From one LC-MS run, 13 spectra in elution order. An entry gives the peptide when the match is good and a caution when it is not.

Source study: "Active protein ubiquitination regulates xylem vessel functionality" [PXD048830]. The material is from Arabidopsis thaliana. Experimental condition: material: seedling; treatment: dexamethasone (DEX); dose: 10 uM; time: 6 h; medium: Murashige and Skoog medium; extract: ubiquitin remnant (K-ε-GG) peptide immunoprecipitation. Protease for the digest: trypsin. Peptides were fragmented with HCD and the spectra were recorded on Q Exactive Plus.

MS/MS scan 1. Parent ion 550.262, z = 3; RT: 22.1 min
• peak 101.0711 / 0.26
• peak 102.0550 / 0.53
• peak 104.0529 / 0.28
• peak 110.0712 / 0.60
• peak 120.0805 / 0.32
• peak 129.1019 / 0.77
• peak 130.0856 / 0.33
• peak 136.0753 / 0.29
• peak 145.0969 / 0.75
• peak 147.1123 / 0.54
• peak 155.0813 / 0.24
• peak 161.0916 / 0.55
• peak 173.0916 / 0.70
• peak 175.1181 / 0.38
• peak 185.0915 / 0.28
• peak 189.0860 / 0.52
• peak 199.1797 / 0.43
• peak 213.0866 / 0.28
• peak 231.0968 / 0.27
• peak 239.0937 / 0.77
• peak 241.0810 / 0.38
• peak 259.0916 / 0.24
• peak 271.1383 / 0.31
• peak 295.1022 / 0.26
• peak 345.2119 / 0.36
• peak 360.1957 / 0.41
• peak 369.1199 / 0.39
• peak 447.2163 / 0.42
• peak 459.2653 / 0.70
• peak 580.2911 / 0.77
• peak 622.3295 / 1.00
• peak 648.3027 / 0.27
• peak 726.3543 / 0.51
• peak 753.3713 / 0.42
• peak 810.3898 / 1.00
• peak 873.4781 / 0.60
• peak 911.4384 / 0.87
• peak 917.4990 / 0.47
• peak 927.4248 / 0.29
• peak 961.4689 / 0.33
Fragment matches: 580.2911 y10^2+; 129.1019 y1-H2O; 147.1123 y1; 102.0550 a1; 345.2119 y3; 961.4689 y8; 130.0856 y1-NH3; 213.0866 b2-H2O; 104.0529 imm(M); 648.3027 y6; 231.0968 b2
Top hit: ETEEPTAK[GG]DGMPTK selected as M+1 (prob. 0.80); something else (prob. 0.20)

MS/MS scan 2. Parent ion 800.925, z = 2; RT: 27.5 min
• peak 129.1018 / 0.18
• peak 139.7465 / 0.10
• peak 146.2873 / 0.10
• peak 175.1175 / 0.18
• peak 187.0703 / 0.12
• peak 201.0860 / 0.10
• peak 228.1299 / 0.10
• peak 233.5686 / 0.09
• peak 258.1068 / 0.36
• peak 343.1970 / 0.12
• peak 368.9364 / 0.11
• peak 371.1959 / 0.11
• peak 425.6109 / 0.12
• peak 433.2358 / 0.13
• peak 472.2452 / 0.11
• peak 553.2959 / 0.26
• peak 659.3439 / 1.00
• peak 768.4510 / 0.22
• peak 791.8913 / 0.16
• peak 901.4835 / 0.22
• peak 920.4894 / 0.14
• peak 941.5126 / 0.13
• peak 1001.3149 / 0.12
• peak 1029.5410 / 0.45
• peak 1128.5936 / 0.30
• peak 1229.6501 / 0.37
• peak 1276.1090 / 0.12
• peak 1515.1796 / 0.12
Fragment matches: 659.3439 y6; 1029.5410 y8; 1229.6501 y10; 258.1068 b3; 1128.5936 y9; 553.2959 b6-H2O; 901.4835 y7; 175.1175 y1; 941.5126 b8; 187.0703 b2; 343.1970 a4; 371.1959 b4; 472.2452 b5; 201.0860 int EA
Top hit: GEALTVQK[GG]PGTQTR selected as M+1 (prob. 0.99)
Matched intensity: 68%
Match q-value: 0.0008

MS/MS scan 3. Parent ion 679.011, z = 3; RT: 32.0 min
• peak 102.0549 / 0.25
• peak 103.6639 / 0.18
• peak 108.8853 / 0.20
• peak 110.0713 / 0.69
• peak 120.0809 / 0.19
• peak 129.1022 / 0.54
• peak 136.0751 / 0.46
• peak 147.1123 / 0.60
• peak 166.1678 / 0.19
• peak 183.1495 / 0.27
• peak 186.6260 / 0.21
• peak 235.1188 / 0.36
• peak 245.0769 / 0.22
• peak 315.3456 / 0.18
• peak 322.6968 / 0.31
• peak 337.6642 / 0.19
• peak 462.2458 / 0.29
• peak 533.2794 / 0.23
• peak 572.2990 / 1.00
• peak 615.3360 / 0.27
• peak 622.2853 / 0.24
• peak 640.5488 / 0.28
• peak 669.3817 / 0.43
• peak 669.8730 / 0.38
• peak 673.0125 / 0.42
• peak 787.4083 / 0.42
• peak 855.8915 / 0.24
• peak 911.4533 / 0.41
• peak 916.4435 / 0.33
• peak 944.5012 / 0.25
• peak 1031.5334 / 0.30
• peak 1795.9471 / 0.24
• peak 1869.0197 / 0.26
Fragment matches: 110.0713 imm(H); 147.1123 y1; 129.1022 y1-H2O; 787.4083 b7; 673.0125 parent-NH3^3+; 235.1188 b2; 916.4435 b8; 1031.5334 y9; 462.2458 b4; 615.3360 y6; 102.0549 imm(E); 944.5012 y8
Top hit: HPLNPIDESSSK[GG]SNGPLK selected as M+1 (prob. 0.90)
Matched intensity: 43%
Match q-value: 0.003
Species: Arabidopsis thaliana

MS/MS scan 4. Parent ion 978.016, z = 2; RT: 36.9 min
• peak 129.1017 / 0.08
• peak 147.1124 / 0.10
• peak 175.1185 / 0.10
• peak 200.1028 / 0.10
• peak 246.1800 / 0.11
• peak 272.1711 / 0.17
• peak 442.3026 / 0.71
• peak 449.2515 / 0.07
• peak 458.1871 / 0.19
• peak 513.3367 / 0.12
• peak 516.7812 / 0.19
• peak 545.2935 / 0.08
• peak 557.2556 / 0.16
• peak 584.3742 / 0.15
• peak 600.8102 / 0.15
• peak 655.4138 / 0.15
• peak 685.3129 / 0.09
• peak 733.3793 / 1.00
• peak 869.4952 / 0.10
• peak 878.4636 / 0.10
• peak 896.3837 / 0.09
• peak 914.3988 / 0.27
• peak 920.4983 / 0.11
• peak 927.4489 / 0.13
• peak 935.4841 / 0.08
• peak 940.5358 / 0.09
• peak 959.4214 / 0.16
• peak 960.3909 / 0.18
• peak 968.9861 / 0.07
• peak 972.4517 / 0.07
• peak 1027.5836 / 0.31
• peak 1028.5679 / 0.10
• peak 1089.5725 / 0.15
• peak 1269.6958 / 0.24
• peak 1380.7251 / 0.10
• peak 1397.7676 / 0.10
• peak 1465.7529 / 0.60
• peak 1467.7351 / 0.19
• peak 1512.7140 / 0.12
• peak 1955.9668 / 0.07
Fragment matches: 442.3026 y4; 1027.5836 y11; 1269.6958 y12; 458.1871 b4; 557.2556 b5; 584.3742 y6; 655.4138 y7; 927.4489 b7; 513.3367 y5; 1512.7140 b14; 246.1800 y2; 147.1124 y1; 1397.7676 y13; 200.1028 b2; 869.4952 y9; 1380.7251 y13-NH3; 685.3129 b6; 940.5358 y10; 129.1017 y1-H2O; 968.9861 parent-NH3^2+
Top hit: AQEEVQK[GG]SADVAAAPVVK selected as M+1 (prob. 0.99)
Matched intensity: 45%
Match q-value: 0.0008

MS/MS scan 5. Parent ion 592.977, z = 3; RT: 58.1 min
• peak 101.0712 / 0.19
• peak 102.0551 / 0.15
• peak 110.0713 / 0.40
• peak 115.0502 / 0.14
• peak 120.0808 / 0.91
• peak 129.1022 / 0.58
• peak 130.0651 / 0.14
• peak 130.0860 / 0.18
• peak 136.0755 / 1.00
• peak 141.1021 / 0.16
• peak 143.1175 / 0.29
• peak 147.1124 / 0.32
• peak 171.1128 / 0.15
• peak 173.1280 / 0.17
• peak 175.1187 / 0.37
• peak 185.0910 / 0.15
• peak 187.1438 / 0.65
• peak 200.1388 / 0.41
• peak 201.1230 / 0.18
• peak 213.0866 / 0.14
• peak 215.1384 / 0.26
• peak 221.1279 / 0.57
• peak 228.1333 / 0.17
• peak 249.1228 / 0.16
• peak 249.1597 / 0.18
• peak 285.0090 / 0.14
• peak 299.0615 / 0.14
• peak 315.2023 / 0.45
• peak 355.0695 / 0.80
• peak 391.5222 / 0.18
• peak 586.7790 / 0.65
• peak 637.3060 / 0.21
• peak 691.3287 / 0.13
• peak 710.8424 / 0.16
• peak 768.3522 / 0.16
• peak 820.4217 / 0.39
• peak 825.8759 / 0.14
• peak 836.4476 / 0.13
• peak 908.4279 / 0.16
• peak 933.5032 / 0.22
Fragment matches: 136.0755 imm(Y); 129.1022 y1-H2O; 315.2023 y3; 200.1388 y2-H2O; 820.4217 y8; 147.1124 y1; 933.5032 y9; 201.1230 y2-NH3; 130.0860 y1-NH3; 228.1333 int IGG; 102.0551 a1; 213.0866 b2-H2O
Top hit: ETIADAK[GG]IGGYDIPAK selected as M+1 (prob. 0.90)
Matched intensity: 35%
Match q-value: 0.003

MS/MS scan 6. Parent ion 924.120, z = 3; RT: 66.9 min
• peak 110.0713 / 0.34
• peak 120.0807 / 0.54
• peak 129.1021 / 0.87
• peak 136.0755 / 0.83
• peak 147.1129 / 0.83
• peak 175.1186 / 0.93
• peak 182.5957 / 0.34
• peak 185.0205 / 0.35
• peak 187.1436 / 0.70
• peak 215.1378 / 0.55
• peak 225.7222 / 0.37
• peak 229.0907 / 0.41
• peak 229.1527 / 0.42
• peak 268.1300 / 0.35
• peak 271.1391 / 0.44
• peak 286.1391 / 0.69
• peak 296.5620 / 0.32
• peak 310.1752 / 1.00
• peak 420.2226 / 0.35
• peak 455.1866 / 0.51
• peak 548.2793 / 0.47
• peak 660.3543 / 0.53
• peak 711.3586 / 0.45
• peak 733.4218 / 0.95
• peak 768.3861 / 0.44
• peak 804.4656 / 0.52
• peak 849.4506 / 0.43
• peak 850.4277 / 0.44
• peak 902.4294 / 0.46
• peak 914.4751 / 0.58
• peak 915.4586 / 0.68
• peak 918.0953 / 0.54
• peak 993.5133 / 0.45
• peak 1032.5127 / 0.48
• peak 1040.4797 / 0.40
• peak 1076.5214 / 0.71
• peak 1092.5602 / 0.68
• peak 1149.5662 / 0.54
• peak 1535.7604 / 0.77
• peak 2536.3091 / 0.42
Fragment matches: 310.1752 y2; 733.4218 y6; 129.1021 y1-H2O; 136.0755 imm(Y); 147.1129 y1; 1535.7604 y13; 1149.5662 y20^2+; 120.0807 imm(F); 918.0953 parent-NH3^3+; 660.3543 y11^2+; 804.4656 y7; 455.1866 b5-NH3; 1032.5127 y18^2+; 768.3861 y13^2+
Top hit: AATNNFSSDNIVSESGEK[GG]APNLVYK selected as M+1 (prob. 0.90)
Matched intensity: 42%
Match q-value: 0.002

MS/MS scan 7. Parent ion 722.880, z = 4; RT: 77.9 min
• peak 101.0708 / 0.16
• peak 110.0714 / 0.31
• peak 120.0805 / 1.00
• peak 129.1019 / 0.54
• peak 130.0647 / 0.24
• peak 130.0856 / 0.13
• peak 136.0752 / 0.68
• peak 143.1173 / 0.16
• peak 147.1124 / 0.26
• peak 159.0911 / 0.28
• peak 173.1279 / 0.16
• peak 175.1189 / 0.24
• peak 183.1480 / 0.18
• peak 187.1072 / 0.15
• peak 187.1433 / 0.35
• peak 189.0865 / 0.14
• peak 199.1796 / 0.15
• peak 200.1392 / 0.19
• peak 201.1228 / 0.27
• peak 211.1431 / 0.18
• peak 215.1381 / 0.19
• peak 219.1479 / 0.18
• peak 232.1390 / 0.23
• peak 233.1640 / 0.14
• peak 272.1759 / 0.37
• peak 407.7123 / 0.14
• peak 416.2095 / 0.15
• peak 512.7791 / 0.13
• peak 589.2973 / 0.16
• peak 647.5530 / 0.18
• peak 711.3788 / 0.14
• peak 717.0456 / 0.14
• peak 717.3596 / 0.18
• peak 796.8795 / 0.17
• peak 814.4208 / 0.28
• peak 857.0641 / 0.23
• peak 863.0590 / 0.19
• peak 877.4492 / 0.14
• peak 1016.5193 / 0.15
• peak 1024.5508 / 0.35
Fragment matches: 120.0805 imm(F); 136.0752 imm(Y); 129.1019 y1-H2O; 1024.5508 y9; 110.0714 imm(H); 814.4208 y7; 147.1124 y1; 183.1480 int PL-CO; 717.3596 y6; 211.1431 int PL; 101.0708 imm(Q); 416.2095 b4; 407.7123 y7^2+; 189.0865 b2; 877.4492 b8; 130.0856 y1-NH3; 512.7791 y9^2+
Top hit: TSNLINSFTSDAK[GG]TGLVPLPQHAAYK selected as M+1 (prob. 0.85); something else (prob. 0.15)
Matched intensity: 52%
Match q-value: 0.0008

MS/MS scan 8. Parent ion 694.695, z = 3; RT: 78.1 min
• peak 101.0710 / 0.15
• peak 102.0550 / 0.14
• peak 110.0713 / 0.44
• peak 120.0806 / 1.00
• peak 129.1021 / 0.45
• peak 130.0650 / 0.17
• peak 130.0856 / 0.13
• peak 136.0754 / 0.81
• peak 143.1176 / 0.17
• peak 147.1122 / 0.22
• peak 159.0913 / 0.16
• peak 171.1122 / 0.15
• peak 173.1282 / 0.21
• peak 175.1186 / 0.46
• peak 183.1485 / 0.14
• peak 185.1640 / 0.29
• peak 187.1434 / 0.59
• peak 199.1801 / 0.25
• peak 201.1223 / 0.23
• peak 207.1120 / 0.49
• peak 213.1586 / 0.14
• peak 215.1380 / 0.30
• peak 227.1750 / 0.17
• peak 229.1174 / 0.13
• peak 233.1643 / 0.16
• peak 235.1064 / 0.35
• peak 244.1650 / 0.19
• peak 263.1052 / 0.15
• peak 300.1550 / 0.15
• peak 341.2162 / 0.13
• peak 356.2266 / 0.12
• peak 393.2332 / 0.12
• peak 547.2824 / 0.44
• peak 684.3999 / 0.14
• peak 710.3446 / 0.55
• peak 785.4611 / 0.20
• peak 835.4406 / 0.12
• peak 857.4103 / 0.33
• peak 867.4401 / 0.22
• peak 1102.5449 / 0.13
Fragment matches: 120.0806 imm(F); 136.0754 imm(Y); 710.3446 y6; 175.1186 y1; 547.2824 y5; 857.4103 y7; 101.0710 a2; 684.3999 b6
Top hit: AGIK[GG]ISPLDNTFYGLSDR selected as M+1 (prob. 0.90)
Matched intensity: 36%
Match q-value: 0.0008

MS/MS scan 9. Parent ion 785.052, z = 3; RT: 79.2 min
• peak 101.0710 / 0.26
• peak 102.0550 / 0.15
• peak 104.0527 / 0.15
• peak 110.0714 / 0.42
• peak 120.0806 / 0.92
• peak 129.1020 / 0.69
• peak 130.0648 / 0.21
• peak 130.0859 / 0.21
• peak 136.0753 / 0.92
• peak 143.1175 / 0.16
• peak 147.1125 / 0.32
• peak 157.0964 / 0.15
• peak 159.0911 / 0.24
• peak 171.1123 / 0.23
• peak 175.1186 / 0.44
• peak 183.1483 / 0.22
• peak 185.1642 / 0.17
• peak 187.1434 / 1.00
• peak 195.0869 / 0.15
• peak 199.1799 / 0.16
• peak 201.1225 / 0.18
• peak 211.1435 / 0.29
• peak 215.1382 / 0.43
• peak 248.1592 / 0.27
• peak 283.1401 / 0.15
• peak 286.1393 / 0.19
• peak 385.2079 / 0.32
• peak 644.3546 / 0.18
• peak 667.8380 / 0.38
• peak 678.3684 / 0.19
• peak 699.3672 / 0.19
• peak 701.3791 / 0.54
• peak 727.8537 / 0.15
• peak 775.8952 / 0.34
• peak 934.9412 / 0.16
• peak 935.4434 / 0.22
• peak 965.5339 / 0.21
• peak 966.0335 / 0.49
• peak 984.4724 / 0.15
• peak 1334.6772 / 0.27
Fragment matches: 120.0806 imm(F); 129.1020 a2; 701.3791 y7; 667.8380 y11^2+; 385.2079 b4; 147.1125 y1; 248.1592 y2; 1334.6772 y11; 935.4434 y15^2+ isotope; 130.0859 y1-NH3; 286.1393 int GLD; 934.9412 y15^2+; 102.0550 imm(E); 157.0964 b2; 104.0527 imm(M); 984.4724 y16^2+
Top hit: VGLDVFEEEPFM[Oxidation]K[GG]PGLADTK selected as M+1 (prob. 0.90)
Matched intensity: 41%
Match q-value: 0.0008

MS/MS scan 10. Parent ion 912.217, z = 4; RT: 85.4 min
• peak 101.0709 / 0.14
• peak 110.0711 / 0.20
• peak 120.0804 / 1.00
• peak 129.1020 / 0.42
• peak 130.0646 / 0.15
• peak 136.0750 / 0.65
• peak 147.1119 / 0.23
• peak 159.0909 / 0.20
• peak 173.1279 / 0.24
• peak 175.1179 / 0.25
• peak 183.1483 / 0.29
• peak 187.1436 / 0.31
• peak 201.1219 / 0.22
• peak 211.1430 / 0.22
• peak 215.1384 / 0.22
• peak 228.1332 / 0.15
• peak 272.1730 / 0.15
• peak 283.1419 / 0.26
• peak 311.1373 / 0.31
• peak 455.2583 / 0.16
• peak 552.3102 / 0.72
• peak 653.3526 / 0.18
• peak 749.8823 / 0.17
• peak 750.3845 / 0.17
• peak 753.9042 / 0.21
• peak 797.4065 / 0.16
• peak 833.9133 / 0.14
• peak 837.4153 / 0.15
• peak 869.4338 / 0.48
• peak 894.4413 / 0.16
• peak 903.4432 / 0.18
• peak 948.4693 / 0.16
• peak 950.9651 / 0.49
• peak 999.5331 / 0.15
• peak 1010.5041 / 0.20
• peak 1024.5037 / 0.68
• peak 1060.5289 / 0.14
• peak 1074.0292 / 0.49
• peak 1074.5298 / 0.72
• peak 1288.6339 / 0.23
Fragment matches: 120.0804 imm(F); 552.3102 y5; 1074.5298 b20^2+ isotope; 1024.5037 b19^2+; 136.0750 imm(Y); 950.9651 b18^2+; 1074.0292 b20^2+; 869.4338 b17^2+; 129.1020 y1-H2O; 311.1373 int YF; 187.1436 int LT-CO; 183.1483 int PI-CO; 283.1419 int YF-CO; 173.1279 int SL-CO; 1288.6339 y13; 147.1119 y1; 215.1384 int LT; 211.1430 int PI; 201.1219 int SL; 1010.5041 y10-NH3; 110.0711 imm(H); 653.3526 y6; 750.3845 y15^2+ isotope; 749.8823 y15^2+; 455.2583 y4; 228.1332 y4^2+; 833.9133 b16^2+
Top hit: IIGFHGFADSHLNSLGAYFVPISSSSSSLTPPPNK selected as M+1 (prob. 0.90)
Matched intensity: 81%
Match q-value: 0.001

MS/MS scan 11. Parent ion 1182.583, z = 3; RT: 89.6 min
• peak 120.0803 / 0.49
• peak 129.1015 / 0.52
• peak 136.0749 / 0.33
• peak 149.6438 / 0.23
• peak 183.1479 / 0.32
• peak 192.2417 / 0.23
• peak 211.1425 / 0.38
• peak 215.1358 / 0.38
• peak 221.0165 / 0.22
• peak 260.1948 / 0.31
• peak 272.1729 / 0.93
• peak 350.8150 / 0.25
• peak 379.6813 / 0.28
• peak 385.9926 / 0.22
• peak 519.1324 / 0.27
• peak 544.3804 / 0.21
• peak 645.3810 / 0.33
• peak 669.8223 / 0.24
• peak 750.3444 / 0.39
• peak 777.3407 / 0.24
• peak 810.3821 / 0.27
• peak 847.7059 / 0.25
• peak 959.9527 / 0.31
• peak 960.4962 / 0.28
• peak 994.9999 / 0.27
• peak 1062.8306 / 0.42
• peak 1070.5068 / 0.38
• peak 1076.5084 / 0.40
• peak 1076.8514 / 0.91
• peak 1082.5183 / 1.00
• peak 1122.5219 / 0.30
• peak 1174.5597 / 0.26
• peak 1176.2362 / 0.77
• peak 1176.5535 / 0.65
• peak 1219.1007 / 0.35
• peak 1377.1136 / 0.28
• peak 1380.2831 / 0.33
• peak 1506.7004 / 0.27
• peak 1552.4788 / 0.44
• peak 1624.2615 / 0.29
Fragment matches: none made
Top hit: no confident match

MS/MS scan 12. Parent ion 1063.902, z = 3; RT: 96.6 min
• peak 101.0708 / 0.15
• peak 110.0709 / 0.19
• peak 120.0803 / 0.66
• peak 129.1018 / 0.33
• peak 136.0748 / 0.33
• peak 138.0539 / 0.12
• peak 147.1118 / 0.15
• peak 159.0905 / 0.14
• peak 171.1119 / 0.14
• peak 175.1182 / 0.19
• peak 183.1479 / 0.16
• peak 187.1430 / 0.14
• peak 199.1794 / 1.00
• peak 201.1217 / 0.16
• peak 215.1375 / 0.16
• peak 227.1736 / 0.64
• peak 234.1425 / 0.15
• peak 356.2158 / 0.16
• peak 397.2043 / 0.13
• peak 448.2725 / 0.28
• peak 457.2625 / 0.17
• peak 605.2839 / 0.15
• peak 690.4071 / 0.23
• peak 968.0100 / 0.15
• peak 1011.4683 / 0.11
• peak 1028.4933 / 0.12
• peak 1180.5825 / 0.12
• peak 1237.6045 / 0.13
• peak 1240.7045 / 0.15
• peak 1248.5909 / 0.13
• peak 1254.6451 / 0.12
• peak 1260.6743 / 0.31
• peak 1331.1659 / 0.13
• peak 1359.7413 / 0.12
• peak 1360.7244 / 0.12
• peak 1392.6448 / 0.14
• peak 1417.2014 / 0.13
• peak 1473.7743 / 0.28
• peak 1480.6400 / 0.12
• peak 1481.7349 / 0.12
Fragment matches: 199.1794 a2; 120.0803 imm(F); 227.1736 b2; 129.1018 y1-H2O; 1260.6743 y10; 1473.7743 y12; 448.2725 y4; 690.4071 y5; 457.2625 b4; 201.1217 int LS; 215.1375 int TL; 356.2158 b3; 147.1118 y1; 234.1425 y2; 187.1430 int TL-CO; 1237.6045 b12-NH3; 1028.4933 b10; 1359.7413 y11; 1254.6451 b12; 1011.4683 b10-NH3
Top hit: IIETAGENEALLFEALNVNDELVK[GG]TLSK selected as M+2 (prob. 0.90)
Matched intensity: 64%
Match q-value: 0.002

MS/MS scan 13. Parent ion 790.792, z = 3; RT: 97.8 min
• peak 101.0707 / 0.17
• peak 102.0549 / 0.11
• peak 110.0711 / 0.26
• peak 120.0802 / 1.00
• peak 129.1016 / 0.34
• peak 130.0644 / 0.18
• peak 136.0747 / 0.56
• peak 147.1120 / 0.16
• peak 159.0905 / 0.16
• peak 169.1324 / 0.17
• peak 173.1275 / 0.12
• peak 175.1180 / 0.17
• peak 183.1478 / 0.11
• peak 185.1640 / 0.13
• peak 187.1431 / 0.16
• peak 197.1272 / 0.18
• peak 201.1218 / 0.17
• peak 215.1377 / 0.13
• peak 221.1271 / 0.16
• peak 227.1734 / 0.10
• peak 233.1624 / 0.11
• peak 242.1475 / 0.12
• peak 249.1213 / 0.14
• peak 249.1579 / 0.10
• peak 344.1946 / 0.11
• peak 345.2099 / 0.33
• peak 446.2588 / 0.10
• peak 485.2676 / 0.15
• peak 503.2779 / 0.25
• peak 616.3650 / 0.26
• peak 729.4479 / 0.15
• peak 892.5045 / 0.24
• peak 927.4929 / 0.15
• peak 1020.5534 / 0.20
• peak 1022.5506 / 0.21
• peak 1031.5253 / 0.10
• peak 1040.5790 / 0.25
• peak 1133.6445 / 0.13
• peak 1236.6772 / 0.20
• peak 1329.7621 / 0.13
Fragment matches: 120.0802 imm(F); 136.0747 imm(Y); 129.1016 y1-H2O; 345.2099 y3; 110.0711 imm(H); 616.3650 y6; 503.2779 y5; 1040.5790 b9; 892.5045 y8; 1022.5506 b9-H2O; 1236.6772 b11; 1020.5534 y9; 197.1272 int PV; 101.0707 imm(Q); 169.1324 int PV-CO; 187.1431 int TL-CO; 221.1271 a2; 147.1120 y1; 485.2676 y5-H2O; 729.4479 y7; 927.4929 b8; 249.1213 b2; 215.1377 int TL; 1133.6445 y10; 1329.7621 y12; 242.1475 int IQ; 344.1946 b3-H2O; 227.1734 int LL; 446.2588 y4
Top hit: FTLVDLHTIPVIQYLLGTPTK selected as M+1 (prob. 0.99)
Matched intensity: 82%
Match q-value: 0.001